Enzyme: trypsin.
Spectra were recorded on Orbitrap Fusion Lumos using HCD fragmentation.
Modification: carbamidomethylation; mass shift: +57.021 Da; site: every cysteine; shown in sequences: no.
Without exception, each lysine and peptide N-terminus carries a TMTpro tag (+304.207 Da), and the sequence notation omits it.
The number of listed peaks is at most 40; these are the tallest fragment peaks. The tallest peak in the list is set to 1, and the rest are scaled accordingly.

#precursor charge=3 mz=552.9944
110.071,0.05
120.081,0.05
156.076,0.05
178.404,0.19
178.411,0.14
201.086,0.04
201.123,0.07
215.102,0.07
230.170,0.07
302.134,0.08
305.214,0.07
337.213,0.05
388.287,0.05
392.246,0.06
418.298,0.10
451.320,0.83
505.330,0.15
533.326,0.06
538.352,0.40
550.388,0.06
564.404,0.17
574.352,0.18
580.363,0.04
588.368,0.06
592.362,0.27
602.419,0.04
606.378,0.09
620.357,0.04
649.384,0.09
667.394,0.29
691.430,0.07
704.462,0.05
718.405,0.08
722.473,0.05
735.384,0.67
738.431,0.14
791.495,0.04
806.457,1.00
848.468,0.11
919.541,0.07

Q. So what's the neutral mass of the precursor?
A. 1655.961 Da, where the mass equals 3 times (m/z − 1.00728).

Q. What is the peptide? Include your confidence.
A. SISVDLAESK - 0.99

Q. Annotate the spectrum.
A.
  201.086 AE internal
  201.123 IS internal
  215.102 VD internal
  302.134 SVD internal
  305.214 intact tag
  392.246 b1+
  451.320 y1+
  505.330 b2+
  538.352 y2+
  574.352 b3-H2O+
  592.362 b3+
  649.384 y3-H2O+
  667.394 y3+
  691.430 b4+
  738.431 y4+
  806.457 b5+
  919.541 b6+

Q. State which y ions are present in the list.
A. y1, y2, y3 and y4.

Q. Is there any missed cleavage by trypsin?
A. No, none.

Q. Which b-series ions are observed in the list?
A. b1, b2, b3, b4, b5 and b6.